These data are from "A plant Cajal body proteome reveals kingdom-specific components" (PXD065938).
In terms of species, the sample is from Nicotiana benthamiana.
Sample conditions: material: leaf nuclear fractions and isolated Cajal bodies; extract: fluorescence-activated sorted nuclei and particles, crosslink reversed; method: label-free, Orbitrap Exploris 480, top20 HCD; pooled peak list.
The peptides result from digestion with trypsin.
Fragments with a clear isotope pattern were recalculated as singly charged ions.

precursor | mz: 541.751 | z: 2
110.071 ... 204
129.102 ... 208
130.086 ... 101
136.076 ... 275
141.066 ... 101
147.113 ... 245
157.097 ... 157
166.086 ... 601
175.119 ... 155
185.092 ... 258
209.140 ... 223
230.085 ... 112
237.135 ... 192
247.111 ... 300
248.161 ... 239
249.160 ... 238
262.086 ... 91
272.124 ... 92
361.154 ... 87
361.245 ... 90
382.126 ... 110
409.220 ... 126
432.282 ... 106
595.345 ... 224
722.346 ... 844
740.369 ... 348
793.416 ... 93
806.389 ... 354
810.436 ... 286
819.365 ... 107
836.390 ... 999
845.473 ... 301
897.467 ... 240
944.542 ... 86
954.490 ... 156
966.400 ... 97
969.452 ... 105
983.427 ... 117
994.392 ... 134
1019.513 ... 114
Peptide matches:
1. VM[Oxidation]NPTDAYR (0.99)
Elemental formula: C45H71N13O16S
Theoretical neutral mass: 1081.4862 Da
Precursor neutral mass: 1081.487 Da
Residues the ladder does not order: P4-D6, A7-Y8
Ions assigned:
| m/z | ion |
|---|---|
| 136.076 | imm. Y |
| 175.119 | y1 |
| 247.111 | b2 |
| 361.154 | b3 |
| 409.220 | y3 |
| 722.346 | y6 |
| 819.365 | y7-NH3 |
| 836.390 | y7 |
| 966.400 | y8-NH3 |
| 983.427 | y8 |